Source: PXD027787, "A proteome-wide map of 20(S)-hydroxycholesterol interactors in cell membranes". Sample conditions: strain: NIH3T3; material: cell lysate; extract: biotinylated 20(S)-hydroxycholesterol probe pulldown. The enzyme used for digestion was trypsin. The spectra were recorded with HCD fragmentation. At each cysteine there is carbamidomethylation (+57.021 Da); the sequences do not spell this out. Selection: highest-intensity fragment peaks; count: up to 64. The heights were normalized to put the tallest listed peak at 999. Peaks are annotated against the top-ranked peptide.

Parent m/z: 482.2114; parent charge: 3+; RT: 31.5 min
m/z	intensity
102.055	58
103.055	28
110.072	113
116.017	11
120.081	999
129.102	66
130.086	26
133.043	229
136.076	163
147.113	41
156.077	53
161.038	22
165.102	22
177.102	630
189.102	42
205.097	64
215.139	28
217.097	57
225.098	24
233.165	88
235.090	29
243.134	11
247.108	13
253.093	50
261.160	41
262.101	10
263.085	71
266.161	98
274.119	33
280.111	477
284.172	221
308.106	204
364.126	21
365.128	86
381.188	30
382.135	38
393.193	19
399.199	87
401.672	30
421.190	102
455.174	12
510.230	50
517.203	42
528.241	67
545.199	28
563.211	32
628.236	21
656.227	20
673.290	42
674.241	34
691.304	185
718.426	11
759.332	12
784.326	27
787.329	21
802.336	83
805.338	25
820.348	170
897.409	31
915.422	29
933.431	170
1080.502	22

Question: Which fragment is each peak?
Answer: 102.055 [Imm-E], 110.072 [Imm-H], 120.081 [Imm-F], 129.102 [y1-H2O], 130.086 [y1-NH3], 133.043 [Imm-C(cam)], 136.076 [Imm-Y], 147.113 [y1], 177.102 [a2], 205.097 [b2], 215.139 [int. LE-CO], 225.098 [int. DH-CO], 233.165 [int. FL-CO], 243.134 [int. LE], 253.093 [int. DH], 261.160 [int. FL], 266.161 [y2-H2O], 280.111 [int. FC-CO], 284.172 [y2], 308.106 [int. FC], 364.126 [int. EDH-H2O], 365.128 [b3], 381.188 [y3-H2O], 382.135 [int. EDH], 399.199 [y3], 401.672 [y6-H2O(2+)], 421.190 [int. CFL], 455.174 [int. FCF], 510.230 [y4-H2O], 528.241 [y4], 545.199 [int. YEDH], 673.290 [y5-H2O], 691.304 [y5], 802.336 [y6-H2O], 820.348 [y6], 915.422 [y7-H2O], 933.431 [y7], 1080.502 [y8]

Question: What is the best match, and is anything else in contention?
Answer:
1. GFCFLEYEDHK - 0.99

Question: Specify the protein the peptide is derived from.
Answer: Heterogeneous nuclear ribonucleoprotein Q (Syncrip, Q7TMK9), residues 287 to 297 (shared; other genes: 1).

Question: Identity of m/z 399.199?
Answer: m/z 399.199 is y3: the last 3 residues (DHK), charge 1+.

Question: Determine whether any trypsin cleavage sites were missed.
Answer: Missed sites: 0.

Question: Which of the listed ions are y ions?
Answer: y1, y2, y3, y4, y5, y6, y7 and y8.